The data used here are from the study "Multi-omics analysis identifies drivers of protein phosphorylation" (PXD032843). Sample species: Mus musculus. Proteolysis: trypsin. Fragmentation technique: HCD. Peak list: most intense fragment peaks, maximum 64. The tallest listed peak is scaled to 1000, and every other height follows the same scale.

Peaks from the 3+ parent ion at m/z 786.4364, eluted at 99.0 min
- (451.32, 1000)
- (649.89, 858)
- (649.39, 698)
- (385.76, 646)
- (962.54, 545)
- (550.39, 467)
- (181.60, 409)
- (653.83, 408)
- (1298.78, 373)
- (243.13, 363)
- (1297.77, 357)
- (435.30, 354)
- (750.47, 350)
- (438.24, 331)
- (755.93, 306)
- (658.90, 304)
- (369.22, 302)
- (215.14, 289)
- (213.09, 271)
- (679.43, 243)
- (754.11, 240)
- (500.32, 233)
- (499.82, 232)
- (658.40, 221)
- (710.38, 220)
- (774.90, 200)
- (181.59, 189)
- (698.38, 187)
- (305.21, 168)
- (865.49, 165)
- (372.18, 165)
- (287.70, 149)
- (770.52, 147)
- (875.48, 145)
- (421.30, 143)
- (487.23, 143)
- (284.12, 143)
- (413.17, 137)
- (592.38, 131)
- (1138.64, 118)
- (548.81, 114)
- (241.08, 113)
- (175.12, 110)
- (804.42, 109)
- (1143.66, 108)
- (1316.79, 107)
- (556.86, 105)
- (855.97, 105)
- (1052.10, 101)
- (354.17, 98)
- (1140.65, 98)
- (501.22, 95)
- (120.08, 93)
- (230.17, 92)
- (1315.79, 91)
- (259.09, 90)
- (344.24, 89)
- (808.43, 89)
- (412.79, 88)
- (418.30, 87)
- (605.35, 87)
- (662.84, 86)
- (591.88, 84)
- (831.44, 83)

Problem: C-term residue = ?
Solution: K (lysine).

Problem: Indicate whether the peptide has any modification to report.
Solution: Yes, list a TMTpro tag on the N-terminus, phosphorylation on T4 and a TMTpro tag on K15.

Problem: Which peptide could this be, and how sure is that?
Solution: (+304.21)-IRLT(+79.97)VELADPDAEVK(+304.21) - 0.99

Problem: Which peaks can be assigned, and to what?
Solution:
mz,ion
451.32,y1
550.39,y2
679.43,y3
750.47,y4
865.49,y5
962.54,y6
418.30,b1
287.70,b2(2+)
344.24,b3(2+)
548.81,b6(2+)
605.35,b7(2+)
698.38,b9(2+)
804.42,b11(2+)
770.52,b4-H3PO4
385.76,b4-H3PO4(2+)
435.30,b5-H3PO4(2+)
499.82,b6-H3PO4(2+)
591.88,b8-H3PO4(2+)
1297.77,b9-H3PO4
649.39,b9-H3PO4(2+)
213.09,internal-DP
215.14,internal-EL-CO
243.13,internal-EL
284.12,internal-ADP
413.17,internal-PDAE
305.21,intact tag
500.32,b6-H3PO4(2+)+i
649.89,b9-H3PO4(2+)+i
1298.78,b9-H3PO4+i

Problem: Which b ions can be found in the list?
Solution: b1, b2, b3, b6, b7, b9 and b11.